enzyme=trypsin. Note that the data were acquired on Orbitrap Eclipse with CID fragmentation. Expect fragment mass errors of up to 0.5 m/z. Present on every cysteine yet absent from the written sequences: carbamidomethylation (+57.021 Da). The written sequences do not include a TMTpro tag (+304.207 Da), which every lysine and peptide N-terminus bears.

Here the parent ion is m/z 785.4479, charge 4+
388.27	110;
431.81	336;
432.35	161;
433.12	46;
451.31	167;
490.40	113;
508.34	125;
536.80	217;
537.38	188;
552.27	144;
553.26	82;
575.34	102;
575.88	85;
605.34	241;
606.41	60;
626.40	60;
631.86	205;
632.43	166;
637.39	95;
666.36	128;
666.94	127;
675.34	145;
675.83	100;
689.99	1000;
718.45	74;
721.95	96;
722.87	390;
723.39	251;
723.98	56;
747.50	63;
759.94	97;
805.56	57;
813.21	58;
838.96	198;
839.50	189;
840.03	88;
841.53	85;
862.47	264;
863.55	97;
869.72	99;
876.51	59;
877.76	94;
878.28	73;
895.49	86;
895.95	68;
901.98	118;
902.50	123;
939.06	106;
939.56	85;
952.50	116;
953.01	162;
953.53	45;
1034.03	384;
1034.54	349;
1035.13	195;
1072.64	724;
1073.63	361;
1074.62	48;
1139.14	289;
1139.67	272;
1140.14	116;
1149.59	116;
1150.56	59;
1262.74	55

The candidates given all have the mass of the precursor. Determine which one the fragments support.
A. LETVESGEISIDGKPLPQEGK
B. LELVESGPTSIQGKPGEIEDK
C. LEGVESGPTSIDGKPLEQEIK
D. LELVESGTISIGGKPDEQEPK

The answer is A.

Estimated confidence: 0.99
Marked peaks:
mz,ion
431.81,y5^2
451.31,y1
490.40,y2-H2O
508.34,y2
536.80,y7^2
626.40,y12^3
637.39,y3
666.36,b10-H2O^2
675.34,b10^2
722.87,b11-H2O^2
838.96,y10^2
862.47,y5
863.55,y5 iso1
876.51,b5
895.49,y11^2
939.06,y12^2
1034.03,b14^2
1072.64,y7
1073.63,y7 iso1
1139.14,b16^2
1149.59,b8
1150.56,b8 iso1
1262.74,b9